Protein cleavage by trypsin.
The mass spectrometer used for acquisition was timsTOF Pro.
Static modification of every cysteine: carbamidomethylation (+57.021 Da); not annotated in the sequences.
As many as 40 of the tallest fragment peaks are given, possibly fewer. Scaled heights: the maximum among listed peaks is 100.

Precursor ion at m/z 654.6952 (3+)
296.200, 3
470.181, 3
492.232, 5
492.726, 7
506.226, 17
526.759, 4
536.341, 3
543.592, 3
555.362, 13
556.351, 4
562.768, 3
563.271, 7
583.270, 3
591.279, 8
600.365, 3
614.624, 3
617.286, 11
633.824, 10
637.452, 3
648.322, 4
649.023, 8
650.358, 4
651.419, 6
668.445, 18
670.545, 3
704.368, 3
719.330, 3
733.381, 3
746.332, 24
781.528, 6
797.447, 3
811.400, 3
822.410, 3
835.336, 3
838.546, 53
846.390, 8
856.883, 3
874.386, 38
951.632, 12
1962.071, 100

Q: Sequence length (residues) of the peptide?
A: It has 17 residues.

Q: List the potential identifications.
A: ERTTEEQHLGILGPIIR (firm, 99%)

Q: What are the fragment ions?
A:
- 506.226: b8++
- 536.341: y10-NH3++
- 555.362: y5
- 562.768: b9++
- 591.279: b10++
- 600.365: y11-NH3++
- 617.286: b5
- 649.023: p-NH3+++
- 651.419: y6-NH3
- 668.445: y6
- 704.368: b12++
- 746.332: b6
- 781.528: y7
- 838.546: y8
- 846.390: a7
- 874.386: b7
- 951.632: y9
- 1962.071: p

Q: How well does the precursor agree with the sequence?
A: The calculated m/z equals 654.6971; accordingly, the error equals -2.9 ppm.

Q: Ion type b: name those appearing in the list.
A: b5, b6, b7, b8, b9, b10 and b12.

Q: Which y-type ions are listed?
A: y5, y6, y7, y8 and y9.